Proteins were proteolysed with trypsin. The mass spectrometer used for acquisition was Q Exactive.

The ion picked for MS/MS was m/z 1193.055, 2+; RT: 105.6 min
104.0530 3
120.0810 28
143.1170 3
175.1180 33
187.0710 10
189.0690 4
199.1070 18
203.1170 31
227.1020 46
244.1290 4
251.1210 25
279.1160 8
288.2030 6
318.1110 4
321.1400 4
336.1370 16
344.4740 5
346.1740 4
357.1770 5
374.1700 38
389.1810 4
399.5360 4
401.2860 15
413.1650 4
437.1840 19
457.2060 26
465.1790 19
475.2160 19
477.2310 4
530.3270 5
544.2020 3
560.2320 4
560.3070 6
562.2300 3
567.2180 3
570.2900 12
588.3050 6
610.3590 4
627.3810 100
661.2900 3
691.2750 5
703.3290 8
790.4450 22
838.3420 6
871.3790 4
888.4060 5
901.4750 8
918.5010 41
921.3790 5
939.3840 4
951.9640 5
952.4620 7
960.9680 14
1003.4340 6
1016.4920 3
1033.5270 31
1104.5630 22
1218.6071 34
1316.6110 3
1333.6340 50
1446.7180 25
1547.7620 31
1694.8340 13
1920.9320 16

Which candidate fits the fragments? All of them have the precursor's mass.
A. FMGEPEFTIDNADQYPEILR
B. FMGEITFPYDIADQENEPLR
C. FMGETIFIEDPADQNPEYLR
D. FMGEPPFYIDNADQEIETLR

A, sequence FMGEPEFTIDNADQYPEILR. Match counts for b and y ions: 23 for A, 7 for B, 7 for C and 8 for D.

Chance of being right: 99%
Marked peaks:
- 104.0530: Imm-M
- 120.0810: Imm-F
- 175.1180: y1
- 187.0710: int GE
- 189.0690: int MG
- 199.1070: int EP-CO
- 227.1020: int EP
- 251.1210: a2
- 279.1160: b2
- 288.2030: y2
- 318.1110: int MGE
- 336.1370: b3
- 374.1700: int PEF
- 389.1810: int QYP
- 401.2860: y3
- 413.1650: int GEPE
- 437.1840: a4
- 465.1790: b4
- 475.2160: int PEFT
- 477.2310: int FTID
- 530.3270: y4
- 562.2300: b5
- 588.3050: int PEFTI
- 610.3590: y5-NH3
- 627.3810: y5
- 691.2750: b6
- 703.3290: int PEFTID
- 790.4450: y6
- 838.3420: b7
- 901.4750: y7-NH3
- 918.5010: y7
- 921.3790: b8-H2O
- 939.3840: b8
- 951.9640: y16-H2O++
- 952.4620: y16-NH3++
- 960.9680: y16++
- 1016.4920: y8-NH3
- 1033.5270: y8
- 1104.5630: y9
- 1218.6071: y10
- 1316.6110: y11-NH3
- 1333.6340: y11
- 1446.7180: y12
- 1547.7620: y13
- 1694.8340: y14
- 1920.9320: y16